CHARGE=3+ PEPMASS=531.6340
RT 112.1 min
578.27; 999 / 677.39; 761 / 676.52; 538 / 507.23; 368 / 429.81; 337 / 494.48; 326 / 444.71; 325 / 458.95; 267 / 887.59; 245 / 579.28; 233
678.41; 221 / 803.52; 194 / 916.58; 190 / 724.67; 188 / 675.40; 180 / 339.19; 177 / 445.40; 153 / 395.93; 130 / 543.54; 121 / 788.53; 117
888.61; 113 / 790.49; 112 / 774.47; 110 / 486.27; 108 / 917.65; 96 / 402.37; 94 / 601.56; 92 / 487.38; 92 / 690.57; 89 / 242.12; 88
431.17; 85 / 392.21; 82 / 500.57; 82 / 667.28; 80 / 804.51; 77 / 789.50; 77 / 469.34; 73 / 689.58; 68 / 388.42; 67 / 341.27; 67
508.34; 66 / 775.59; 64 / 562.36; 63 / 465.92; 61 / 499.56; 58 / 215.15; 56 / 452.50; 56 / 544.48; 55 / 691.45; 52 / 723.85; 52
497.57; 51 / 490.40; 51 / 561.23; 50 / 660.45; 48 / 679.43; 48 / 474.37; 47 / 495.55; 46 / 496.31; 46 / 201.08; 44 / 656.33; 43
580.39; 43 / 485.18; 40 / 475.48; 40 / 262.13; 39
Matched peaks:
- y3, 392.21
- y4, 507.23
- y5, 578.27
- y6, 677.39
- y7, 790.49
- y7 2+, 395.93
- y12 2+, 676.52
- b2, 242.12
- b4, 486.27
- b6, 656.33
- b7, 803.52
- b7 2+, 402.37
- b8, 916.58
- b8 2+, 458.95
- b11 2+, 601.56
- b13 2+, 723.85
- y5-NH3, 561.23
- b3 or y6 2+, 339.19
- y5 13C, 579.28
- y6 13C, 678.41
- b7 13C, 804.51
- b8 13C, 917.65
Rank 1: LKPFIGFLVADMNK
Estimated confidence: high
Calculated mass: 1591.8796 Da; Precursor mass error: +0.3 ppm; Matched intensity: 55%; Precursor neutral mass: 1591.880 Da

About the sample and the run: Conditions of this sample: organism: Lotmaria passim; material: extracellular polymeric substances with extracellular vesicles from promastigotes; time: late-log phase; extract: 100,000 x g ultracentrifugation pellet, in-gel trypsin digest. Proteins were proteolysed with trypsin. Precursors were fragmented using CID; instrument: LTQ Orbitrap Velos. Expect fragment mass errors of up to 0.5 m/z.